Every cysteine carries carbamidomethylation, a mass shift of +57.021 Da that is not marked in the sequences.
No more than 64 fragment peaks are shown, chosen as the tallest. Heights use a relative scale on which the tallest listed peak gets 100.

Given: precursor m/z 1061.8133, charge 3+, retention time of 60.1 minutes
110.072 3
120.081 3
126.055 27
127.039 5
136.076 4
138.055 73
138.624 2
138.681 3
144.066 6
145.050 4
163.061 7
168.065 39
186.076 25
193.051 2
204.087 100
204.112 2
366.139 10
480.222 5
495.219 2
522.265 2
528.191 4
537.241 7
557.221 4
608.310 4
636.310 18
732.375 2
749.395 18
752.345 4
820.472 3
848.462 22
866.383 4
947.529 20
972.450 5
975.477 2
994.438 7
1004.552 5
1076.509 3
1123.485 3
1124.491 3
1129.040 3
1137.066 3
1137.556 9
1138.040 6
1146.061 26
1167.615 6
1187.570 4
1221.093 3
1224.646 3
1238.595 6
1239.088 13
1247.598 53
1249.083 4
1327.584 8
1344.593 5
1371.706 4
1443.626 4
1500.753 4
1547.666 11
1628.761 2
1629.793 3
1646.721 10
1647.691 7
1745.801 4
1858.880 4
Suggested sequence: NLDHGVLVVGYGFEGANSN(+892.32)NSK
Posterior probability: 0.90
Modified residues: an N-glycan of composition HexNAc2Hex3 on N19
Formula: C133H207N31O59
Precursor error: +1.0 ppm
Annotated peaks:
  110.07 imm H
  120.08 imm F
  136.08 imm Y
  138.06 ox HexNAc fragment
  144.07 ox HexNAc fragment
  168.07 ox HexNAc-2H2O
  186.08 ox HexNAc-H2O
  204.09 ox HexNAc
  366.14 ox HexHexNAc
  480.22 b4
  528.19 ox Hex2HexNAc
  537.24 b5
  636.31 b6
  732.38 b7-NH3
  749.40 b7
  820.47 a8
  848.46 b8
  947.53 b9
  1004.55 b10
  1124.49 y11
  1146.06 Y0++
  1167.62 b11
  1224.65 b12
  1247.60 Y1++
  1344.59 y13
  1371.71 b13
  1500.75 b14

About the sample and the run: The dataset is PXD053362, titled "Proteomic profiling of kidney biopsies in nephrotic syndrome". The material is from Homo sapiens. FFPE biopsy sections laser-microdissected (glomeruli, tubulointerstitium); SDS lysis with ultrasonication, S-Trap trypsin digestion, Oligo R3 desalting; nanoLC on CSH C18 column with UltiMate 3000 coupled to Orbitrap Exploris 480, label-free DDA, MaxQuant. Sample details: material: laser-microdissected kidney biopsy tissue (FFPE); clinical group: idiopathic nephrotic syndrome. The protease here was trypsin. The peptide ions were fragmented by HCD; the mass spectrometer was Orbitrap Exploris 480.